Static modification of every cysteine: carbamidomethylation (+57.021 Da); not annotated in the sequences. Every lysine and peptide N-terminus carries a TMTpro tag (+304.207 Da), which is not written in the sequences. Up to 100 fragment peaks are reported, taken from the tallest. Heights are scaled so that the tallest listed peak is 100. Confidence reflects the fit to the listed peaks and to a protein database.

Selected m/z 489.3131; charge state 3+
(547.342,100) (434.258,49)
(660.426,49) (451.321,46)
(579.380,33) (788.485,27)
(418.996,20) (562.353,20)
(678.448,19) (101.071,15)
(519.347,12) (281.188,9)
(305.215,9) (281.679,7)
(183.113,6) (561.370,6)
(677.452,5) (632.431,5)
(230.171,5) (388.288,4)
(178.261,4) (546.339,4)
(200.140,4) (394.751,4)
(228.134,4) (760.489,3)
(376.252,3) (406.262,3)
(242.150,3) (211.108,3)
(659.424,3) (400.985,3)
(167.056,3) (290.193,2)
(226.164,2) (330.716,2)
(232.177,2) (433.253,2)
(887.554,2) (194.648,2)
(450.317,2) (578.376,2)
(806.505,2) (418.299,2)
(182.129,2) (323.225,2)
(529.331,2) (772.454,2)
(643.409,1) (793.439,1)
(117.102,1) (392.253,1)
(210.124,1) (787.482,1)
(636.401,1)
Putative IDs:
* EIIQVQK [99%]
Theoretical neutral mass: 1464.9161 Da | Explained intensity: 80% | Bonds covered: 6 of 6 | Protein match: Titin (Ttn, A2ASS6) | Protein positions: 10035-10041 | Organism: Mus musculus | Stretches of unproven order: none
Fragment ions:
451.321,y1
226.164,y1^2
579.380,y2
290.193,y2^2
678.448,y3
806.505,y4
434.258,b1
547.342,b2
660.426,b3
788.485,b4
887.554,b5
561.370,y2-18
562.353,y2-17
281.679,y2-17^2
529.331,b2-18
406.262,a1
519.347,a2
632.431,a3
760.489,a4
200.140,internal-QV-28
228.134,internal-QV
242.150,internal-IQ
101.071,immonium Q
305.215,intact tag

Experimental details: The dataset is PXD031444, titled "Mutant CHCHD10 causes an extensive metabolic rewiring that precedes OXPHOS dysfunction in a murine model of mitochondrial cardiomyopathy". The sample comes from Mus musculus. Recorded for this sample: material: heart. Proteolysis: trypsin. Peptides were fragmented with HCD and the spectra were recorded on Orbitrap Fusion Lumos.